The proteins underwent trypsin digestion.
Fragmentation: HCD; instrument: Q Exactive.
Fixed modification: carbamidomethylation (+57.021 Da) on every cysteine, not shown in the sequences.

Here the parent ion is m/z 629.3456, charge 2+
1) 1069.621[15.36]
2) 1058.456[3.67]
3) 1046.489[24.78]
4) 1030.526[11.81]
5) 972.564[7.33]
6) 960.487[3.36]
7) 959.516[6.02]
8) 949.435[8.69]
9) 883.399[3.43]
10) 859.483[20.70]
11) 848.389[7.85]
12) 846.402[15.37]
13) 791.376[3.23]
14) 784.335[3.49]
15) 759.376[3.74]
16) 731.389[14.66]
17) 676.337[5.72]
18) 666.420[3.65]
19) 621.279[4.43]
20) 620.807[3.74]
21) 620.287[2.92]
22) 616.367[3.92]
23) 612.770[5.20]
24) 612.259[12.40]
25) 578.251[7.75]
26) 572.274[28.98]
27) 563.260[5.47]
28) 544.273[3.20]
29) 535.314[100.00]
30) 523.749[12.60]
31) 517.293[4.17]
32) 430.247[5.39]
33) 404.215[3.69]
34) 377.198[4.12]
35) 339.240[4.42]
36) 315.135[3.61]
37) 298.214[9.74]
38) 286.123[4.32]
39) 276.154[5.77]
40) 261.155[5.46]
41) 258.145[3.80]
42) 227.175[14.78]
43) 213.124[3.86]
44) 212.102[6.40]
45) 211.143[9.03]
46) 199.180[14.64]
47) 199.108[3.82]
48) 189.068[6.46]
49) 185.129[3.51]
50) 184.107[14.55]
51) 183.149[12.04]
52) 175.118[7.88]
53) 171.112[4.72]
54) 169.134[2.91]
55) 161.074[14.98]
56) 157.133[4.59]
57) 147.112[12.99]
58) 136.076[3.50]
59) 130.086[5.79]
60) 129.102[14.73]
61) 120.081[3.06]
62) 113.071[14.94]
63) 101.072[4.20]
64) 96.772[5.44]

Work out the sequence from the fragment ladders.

Charge 2+ and m/z 629.3456 put the neutral mass of the precursor at 1256.677 Da.

y ions in order from the C-terminus, measured from water plus a proton (19.018):
y1 147.112: +128.094 = K
y2 276.154: +129.042 = E
y3 404.215: +128.061 = Q
y4 517.293: +113.078 = L/I
y5 616.367: +99.074 = V
y6 731.389: +115.022 = D
y7 859.483: +128.094 = K
y8 972.564: +113.081 = L/I
y9 1069.621: +97.057 = P
Subtracting the last y ion from MH+: 188.06 = possibly G + M, or S + T (order not shown)

The b series goes from the N-terminus, and its starting value is a proton (1.007):
b2 189.068: +188.061 = possibly G + M, or S + T (order not shown)
b3 286.123: +97.055 = P

Putting the steps together: {188.061}PLKDVLQEK. This is not a full sequence. Mass does not tell L from I, so L stands for either.

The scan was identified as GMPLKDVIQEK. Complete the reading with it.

The gap of 188.061 is GM, calculated 188.062.
Its calculated mass is 1256.680 Da, and the precursor gives 1256.677.

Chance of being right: 99%
Peak labels: Q immonium = 101.07, y1-H2O = 129.10, y1-NH3 = 130.09, y1 = 147.11, a2 = 161.07, b2 = 189.07, y2-H2O = 258.15, y2 = 276.15, b3 = 286.12, int(PLK) = 339.24, y3 = 404.22, y7(2+) = 430.25, y4 = 517.29, y9(2+) = 535.31, y5 = 616.37, int(PLKDVI) = 666.42, y6 = 731.39, y7 = 859.48, y8 = 972.56, y9 = 1069.62